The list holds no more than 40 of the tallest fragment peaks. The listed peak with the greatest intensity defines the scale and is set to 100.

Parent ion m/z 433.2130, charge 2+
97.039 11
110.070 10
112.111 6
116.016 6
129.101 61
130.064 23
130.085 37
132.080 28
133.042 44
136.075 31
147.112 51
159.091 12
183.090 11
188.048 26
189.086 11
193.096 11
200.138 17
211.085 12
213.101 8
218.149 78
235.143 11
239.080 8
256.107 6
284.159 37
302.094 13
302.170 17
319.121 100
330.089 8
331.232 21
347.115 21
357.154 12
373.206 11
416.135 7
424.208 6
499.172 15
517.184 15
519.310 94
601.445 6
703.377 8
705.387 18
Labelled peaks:
| m/z | ion |
|---|---|
| 147.112 | y1 |
| 218.149 | y2 |
| 331.232 | y3 |
| 519.310 | y5 |
| 705.387 | y6 |
| 347.115 | b2 |
| 129.101 | y1-H2O |
| 130.085 | y1-NH3 |
| 200.138 | y2-H2O |
| 416.135 | b3-H2O |
| 517.184 | b4-H2O |
| 133.042 | a1 |
| 319.121 | a2 |
| 424.208 | p-H2O++ |
| 189.086 | int ST |
| 284.159 | int STI-H2O |
| 302.170 | int STI |
| 373.206 | int STIA |
| 159.091 | immonium W |
Match: C[+57.0215]WSTIAK 99%
Chemical formula: C38H60N10O11S; Monoisotopic mass: 864.4164 Da; Error: -5.7 ppm; Share of listed intensity explained: 71%; Bonds covered: 5 of 6; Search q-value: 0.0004; Order taken from the database: S3-T4

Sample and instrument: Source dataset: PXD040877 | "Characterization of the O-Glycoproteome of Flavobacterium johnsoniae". The sample comes from Flavobacterium johnsoniae UW101. Digestion enzyme: trypsin. Measured on Orbitrap Fusion Lumos.